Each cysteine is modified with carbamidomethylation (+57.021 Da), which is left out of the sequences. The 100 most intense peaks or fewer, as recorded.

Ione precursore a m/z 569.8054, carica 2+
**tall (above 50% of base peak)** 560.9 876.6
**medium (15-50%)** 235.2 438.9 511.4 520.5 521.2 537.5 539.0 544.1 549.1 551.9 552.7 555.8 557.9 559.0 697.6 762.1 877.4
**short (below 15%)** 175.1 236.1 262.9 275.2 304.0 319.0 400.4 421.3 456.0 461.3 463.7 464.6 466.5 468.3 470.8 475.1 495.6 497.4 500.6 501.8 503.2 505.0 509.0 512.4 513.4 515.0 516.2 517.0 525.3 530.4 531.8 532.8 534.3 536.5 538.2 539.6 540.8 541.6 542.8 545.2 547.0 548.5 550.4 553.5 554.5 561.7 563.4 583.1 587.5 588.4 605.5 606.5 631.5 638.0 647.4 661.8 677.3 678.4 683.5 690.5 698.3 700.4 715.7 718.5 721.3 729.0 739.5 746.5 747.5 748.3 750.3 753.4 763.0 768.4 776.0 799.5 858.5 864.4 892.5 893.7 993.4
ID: VYGTAWADKK, 98%
Mods: none | Formula: C53H79N13O15 | Explained intensity: 30% | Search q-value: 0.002 | Neutral mass: 1137.596 Da | Residues the ladder does not order: G3-T4, A7-D8
Ions assigned: 275.2: y2; 461.3: y4; 647.4: y5; 718.5: y6; 876.6: y8; 438.9: y8^2; 520.5: y9^2; 262.9: b2; 421.3: b4; 864.4: b8; 700.4: y6-18; 858.5: y8-18; 235.2: a2; 560.9: prec-18^2; 877.4: y8 13C

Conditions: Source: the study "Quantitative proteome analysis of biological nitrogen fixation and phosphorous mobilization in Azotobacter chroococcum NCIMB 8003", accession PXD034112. Recorded for this sample: organism: Azotobacter chroococcum; strain: NCIMB 8003; material: cells. Peptides were generated by digestion with trypsin. For these measurements the instrument was Orbitrap Fusion and fragmentation was done by CID. Fragment tolerance: 0.5 m/z.